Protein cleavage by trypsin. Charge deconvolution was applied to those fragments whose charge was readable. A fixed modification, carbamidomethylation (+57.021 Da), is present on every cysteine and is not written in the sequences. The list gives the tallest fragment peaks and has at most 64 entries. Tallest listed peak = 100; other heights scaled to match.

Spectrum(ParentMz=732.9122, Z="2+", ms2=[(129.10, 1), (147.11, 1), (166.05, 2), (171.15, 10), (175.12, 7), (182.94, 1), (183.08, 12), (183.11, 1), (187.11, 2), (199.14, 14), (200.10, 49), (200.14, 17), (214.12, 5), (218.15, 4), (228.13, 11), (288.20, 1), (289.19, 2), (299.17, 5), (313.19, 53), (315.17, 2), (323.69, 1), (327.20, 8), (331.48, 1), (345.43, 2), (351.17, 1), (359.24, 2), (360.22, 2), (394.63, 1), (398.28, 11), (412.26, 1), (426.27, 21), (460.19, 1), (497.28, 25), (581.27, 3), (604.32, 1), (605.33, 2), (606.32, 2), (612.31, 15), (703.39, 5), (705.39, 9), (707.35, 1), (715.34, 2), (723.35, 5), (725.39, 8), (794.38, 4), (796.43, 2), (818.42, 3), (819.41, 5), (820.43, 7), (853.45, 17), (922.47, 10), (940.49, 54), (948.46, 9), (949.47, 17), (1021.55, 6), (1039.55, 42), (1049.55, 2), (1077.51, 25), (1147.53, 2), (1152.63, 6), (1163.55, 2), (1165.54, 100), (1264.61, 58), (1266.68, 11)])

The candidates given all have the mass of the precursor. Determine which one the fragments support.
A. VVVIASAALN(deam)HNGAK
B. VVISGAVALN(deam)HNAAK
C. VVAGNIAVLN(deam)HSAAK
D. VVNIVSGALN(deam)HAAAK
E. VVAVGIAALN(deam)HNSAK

(D)
b and y ion matches: 4 for A, 5 for B, 6 for C, 16 for D and 6 for E.

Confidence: very high
Annotation:
y1-H2O: 129.10
y1: 147.11
a2: 171.15
internal-VS: 187.11
b2: 199.14
y2-H2O: 200.14
internal-VN: 214.12
y2: 218.15
internal-NI: 228.13
y3: 289.19
b3: 313.19
internal-VSGA: 315.17
internal-VNI: 327.20
y4: 360.22
a4: 398.28
b4: 426.27
y5: 497.28
y6: 612.31
y7: 725.39
y8: 796.43
y9: 853.45
y10-H2O: 922.47
y10: 940.49
y11-H2O: 1021.55
y11: 1039.55
y12: 1152.63
y13: 1266.68